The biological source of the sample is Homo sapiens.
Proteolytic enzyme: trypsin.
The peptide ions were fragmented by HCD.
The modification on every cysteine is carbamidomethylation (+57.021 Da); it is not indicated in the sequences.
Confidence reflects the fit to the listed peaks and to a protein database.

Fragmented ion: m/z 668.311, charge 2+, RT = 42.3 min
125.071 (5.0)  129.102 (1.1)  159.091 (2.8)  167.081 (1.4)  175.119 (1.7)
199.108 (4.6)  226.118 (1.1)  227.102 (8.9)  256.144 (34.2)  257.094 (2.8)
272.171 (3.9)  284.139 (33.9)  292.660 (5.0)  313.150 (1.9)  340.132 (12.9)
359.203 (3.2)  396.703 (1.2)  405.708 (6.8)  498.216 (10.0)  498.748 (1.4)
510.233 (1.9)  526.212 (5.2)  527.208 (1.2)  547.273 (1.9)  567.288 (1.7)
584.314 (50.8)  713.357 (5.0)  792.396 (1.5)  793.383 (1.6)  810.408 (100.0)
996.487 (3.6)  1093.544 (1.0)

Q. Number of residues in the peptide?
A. Residues: 11.

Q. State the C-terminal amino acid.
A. Arginine, written R.

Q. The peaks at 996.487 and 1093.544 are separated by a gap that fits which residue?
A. Subtraction gives 97.057, which matches the residue mass of proline (P) (97.053).

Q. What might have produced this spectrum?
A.
1. [-17.0265]-QMPWPEPQSPR [0.99]

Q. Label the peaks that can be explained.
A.
810.408,y7
584.314,y5
256.144,internal PW-CO
284.139,internal PW
340.132,b3
498.216,a4
227.102,internal PE
405.708,y7^2+
526.212,b4
713.357,y6
292.660,y5^2+
199.108,internal PE-CO
272.171,y2
996.487,y8
359.203,y3
159.091,immonium W
547.273,y9^2+
313.150,internal PQS
510.233,internal PWPE
567.288,y5-NH3
175.119,y1
793.383,y7-NH3
792.396,y7-H2O
498.748,y8^2+
396.703,y7-H2O^2+
226.118,internal PQ
1093.544,y9

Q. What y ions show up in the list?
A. y1, y2, y3, y5, y6, y7, y8 and y9.

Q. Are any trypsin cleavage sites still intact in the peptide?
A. None present.

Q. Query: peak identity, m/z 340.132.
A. For m/z 340.132, the assignment is b3: the first 3 residues (QMP), charge 1+.